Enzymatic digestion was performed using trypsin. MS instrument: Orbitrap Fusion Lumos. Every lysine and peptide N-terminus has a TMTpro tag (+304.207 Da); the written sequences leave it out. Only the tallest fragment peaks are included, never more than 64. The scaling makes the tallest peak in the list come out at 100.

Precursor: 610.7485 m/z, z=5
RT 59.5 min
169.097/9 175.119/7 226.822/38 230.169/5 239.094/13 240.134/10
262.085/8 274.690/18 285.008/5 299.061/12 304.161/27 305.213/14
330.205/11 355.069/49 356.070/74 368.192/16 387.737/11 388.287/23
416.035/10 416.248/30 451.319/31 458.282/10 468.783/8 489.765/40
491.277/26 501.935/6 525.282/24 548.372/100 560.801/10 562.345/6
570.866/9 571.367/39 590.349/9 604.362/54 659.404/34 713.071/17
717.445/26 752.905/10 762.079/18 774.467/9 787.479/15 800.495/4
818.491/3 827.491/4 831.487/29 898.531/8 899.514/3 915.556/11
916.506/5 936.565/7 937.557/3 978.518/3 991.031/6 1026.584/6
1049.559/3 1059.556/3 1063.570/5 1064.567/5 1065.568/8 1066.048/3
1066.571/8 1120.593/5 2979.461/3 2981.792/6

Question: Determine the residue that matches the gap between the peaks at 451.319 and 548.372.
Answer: Gap 97.053: proline (P), residue mass 97.053.

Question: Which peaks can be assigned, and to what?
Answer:
451.319	y1
548.372	y2
274.690	y2²⁺
915.556	y6
458.282	y6²⁺
787.479	y9²⁺
491.277	b2
604.362	b3
717.445	b4
774.467	b5
831.487	b6
978.518	b7
1049.559	b8
1120.593	b9
659.404	y3-NH3
330.205	y3-NH3²⁺
898.531	y6-NH3
240.134	PAA internal
262.085	GGM(ox) internal
368.192	PAAQ internal
827.491	PEKPA internal
305.213	cleaved tag

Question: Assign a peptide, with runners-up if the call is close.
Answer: GEILGGM(ox)AAVEQPEKPAAQPK
Probability: 0.99

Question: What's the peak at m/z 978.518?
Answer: The peak at m/z 978.518 comes from b7, that is, the first 7 residues (GEILGGM), charge 1+.